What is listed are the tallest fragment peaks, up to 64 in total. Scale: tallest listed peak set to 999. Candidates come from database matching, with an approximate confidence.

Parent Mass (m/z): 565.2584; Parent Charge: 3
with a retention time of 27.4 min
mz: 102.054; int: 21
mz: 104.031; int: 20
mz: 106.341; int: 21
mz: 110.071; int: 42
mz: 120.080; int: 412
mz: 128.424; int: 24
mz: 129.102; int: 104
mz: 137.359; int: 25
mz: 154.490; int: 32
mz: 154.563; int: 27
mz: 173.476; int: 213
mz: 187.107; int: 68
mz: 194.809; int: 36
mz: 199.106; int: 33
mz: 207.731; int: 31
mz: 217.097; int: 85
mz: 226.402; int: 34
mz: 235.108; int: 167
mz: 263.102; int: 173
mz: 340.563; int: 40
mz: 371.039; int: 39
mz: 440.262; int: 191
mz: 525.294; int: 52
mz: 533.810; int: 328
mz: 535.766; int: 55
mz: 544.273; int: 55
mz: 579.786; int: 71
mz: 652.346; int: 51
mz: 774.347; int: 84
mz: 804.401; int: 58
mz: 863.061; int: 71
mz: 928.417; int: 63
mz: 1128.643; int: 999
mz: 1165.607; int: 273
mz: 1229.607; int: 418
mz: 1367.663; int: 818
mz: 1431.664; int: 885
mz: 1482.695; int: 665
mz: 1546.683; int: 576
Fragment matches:
187.107 → y2
440.262 → y4
544.273 → y9^2
579.786 → y10^2
1229.607 → y11
1431.664 → y13
1546.683 → y14
263.102 → b2
652.346 → y6-CH4SO
1165.607 → y11-CH4SO
1367.663 → y13-CH4SO
1482.695 → y14-CH4SO
235.108 → a2
102.054 → immonium E
120.080 → immonium F
Candidate: FDSDAASQRM(+15.99)EPRAP
Estimated probability: 0.99
Formula: C69H108N22O26S
Theoretical neutral mass: 1692.7526 Da
Precursor mass error: +0.5 ppm
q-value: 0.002
Organism: Homo sapiens
Residues the ladder does not order: S3-D4, S7-E11, P12-R13, A14-P15

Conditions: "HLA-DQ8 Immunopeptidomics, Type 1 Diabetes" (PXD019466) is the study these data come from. Source organism: Homo sapiens. Peptides presented by HLA-DQ8 were immunopurified from one EBV-transformed B lymphoblastoid cell line to identify linear, spliced and modified peptides. The design is a single sample split into HPLC fractions, with no comparison between conditions. The sample: material: B lymphoblastoid cells (EBV-transformed), HLA-DQ8 immunopurified peptides; extract: anti-HLA-DQ immunoaffinity, acid elution. Peptides analyzed as is, no protease digest. Run on Orbitrap Fusion.